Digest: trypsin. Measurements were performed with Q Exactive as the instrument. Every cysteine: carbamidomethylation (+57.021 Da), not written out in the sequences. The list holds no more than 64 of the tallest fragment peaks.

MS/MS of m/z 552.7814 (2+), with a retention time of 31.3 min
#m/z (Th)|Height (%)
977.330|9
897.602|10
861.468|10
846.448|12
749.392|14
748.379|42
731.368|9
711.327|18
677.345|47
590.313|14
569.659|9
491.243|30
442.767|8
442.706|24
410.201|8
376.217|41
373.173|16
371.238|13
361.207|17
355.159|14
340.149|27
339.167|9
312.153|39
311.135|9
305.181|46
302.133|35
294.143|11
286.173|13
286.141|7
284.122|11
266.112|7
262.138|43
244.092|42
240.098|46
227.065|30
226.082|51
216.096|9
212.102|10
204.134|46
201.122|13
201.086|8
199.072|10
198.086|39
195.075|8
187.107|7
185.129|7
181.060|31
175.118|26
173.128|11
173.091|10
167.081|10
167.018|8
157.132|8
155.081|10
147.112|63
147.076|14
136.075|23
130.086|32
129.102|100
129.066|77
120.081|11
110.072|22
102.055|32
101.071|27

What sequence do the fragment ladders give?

With m/z 552.7814 and charge 2+, the precursor has a neutral mass of 1103.548 Da.

y-ion series, C-terminus onward, starting at 19.018 (water plus a proton):
y1 147.112: +128.094 = K
y2 204.134: +57.022 = G
y3 305.181: +101.047 = T
y4 376.217: +71.036 = A
y5 491.243: +115.026 = D
y6 590.313: +99.070 = V
y7 677.345: +87.032 = S
y8 748.379: +71.034 = A
y9 861.468: +113.089 = L/I
Interval from the last y ion to the full peptide (MH+): 243.09 = a gap that may be D + Q, or E + N, or G + W (this step gives no order)

What the steps support is {243.09}LASVDATGK; they leave the rest open. Read L as L or I.

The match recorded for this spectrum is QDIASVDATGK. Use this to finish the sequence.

243.09: QD, 243.086 by calculation
Whole peptide: calculated 1103.546 Da, measured 1103.548.

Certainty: firm
Fragment assignments: y(1)-H2O+ at 129.102, y(1)+ at 147.112, b(2)-H2O+ at 226.082, y(7)+ at 677.345, y(2)+ at 204.134, y(3)+ at 305.181, b(2)+ at 244.092, y(8)+ at 748.379, y(4)+ at 376.217, int SVD at 302.133, y(1)-NH3+ at 130.086, b(2)-NH3+ at 227.065, y(5)+ at 491.243, a(1)+ at 101.071, b(3)-NH3+ at 340.149, b(7)-H2O+ at 711.327, int ASVD at 373.173, y(6)+ at 590.313, int SVD-H2O at 284.122, int AT-H2O at 155.081, int AT at 173.091, y(9)+ at 861.468, b(3)-H2O+ at 339.167, a(2)+ at 216.096, b(4)-H2O+ at 410.201, int IA-CO at 157.132, int IA at 185.129, y(2)-NH3+ at 187.107, int VDA at 286.141